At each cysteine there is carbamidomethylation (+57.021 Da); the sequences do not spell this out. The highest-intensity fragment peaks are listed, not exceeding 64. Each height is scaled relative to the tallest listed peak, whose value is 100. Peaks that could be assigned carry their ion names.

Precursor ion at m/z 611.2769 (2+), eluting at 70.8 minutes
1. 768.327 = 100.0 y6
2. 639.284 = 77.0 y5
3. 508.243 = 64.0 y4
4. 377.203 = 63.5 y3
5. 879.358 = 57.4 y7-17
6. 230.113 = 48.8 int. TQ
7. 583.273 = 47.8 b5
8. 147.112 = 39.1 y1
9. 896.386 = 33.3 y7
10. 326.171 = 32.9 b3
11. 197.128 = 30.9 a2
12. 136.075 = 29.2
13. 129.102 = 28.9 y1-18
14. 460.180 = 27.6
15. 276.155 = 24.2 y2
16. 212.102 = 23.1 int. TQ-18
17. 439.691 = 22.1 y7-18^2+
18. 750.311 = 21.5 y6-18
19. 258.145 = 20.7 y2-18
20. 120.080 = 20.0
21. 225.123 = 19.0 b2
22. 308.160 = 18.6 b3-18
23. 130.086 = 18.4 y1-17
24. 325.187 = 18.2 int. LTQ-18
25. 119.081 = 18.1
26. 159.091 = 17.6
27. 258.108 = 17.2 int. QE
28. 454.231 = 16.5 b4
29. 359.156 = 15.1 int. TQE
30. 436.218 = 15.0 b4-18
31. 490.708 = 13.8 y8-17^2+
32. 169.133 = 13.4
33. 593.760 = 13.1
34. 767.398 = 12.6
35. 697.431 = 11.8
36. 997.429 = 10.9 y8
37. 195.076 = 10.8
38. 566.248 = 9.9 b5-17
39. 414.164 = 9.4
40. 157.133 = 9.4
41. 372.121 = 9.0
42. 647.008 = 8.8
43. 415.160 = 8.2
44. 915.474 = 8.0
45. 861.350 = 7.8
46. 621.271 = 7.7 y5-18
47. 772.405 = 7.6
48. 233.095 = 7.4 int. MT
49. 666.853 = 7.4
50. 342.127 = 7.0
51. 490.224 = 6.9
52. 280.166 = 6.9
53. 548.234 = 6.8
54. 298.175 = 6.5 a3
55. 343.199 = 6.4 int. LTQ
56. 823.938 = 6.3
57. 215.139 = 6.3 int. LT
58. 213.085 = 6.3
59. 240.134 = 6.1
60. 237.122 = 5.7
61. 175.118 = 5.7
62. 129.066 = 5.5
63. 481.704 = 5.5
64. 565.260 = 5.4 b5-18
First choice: (pyro)-QLTQEMMTEK, 99%
PTMs: cyclisation to pyroglutamate on the N-terminus
Matched intensity: 75%
Precursor neutral mass: 1220.539 Da
Order taken from the database: Q1-L2

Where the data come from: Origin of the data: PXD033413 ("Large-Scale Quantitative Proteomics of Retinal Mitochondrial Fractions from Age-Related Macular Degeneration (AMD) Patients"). Origin (species): Homo sapiens. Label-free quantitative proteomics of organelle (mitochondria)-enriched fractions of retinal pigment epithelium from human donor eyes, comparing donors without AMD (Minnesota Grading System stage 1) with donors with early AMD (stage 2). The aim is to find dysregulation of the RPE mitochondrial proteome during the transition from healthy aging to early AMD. The sample: material: retinal pigment epithelium, organelle-enriched fraction; clinical group: no AMD (Minnesota Grading System stage 1). Digest: trypsin. The spectra were recorded on Orbitrap Fusion Lumos.